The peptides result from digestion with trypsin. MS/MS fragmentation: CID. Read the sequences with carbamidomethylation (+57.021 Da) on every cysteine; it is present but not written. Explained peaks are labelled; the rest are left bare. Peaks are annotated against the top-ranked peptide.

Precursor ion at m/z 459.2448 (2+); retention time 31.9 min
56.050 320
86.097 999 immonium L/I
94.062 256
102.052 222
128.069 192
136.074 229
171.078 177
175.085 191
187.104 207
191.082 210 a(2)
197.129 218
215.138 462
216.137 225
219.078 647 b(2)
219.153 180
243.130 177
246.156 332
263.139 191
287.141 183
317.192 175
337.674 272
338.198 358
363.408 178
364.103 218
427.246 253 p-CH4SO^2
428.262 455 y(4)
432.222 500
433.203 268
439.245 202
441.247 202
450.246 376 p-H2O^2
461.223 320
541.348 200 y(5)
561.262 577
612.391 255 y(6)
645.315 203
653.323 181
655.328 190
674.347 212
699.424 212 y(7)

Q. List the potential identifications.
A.
  M[Oxidation]ASALGVPR (very strong, 98%)
Probable second peptide in the scan: ELLEDAAR, 2+, precursor 458.74. Ions: y(2) 246.156, y(3) 317.192, y(4) 432.222, y(5) 561.262, y(6) 674.347